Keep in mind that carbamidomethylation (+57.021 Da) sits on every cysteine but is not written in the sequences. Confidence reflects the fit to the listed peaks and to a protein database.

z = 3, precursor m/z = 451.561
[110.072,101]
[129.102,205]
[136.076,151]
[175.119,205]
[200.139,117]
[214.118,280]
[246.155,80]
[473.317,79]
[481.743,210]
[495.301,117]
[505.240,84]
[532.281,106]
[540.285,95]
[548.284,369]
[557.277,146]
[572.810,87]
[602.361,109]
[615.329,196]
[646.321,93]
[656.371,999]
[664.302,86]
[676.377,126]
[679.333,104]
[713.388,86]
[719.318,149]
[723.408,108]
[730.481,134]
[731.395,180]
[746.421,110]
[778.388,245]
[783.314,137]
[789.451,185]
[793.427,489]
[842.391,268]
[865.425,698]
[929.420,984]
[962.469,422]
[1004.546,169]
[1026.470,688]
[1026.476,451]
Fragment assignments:
679.333 → y(5)
842.391 → y(6) +Y
929.420 → y(7) +S
1026.476 → y(8) +P
214.118 → b(2) +VN
129.102 → y(1)-H2O
615.329 → y(5)-CH4SO
778.388 → y(6)-CH4SO
865.425 → y(7)-CH4SO
783.314 → int PSYM[Oxidation]CK
136.076 → imm Y
Best hit: VNIPSYM[Oxidation]CKPK (prob. 99%)
Calculated monoisotopic mass: 1351.6628 Da | Share of listed intensity explained: 39% | Cleavages seen: 5 of 10 | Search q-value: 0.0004 | Source protein: Small ribosomal subunit protein uS4c (rps4, P48270) | Protein positions: 144-154 | Measured neutral mass: 1351.661 Da

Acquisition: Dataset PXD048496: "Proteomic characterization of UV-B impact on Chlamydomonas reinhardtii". Sample from Chlamydomonas reinhardtii. Sample details: material: cells, membrane-enriched pellet; treatment: control (UV-B blocked); time: 16 h; medium: High Salt Medium. Peptides were produced with trypsin as the protease. Acquisition was done on Q Exactive HF.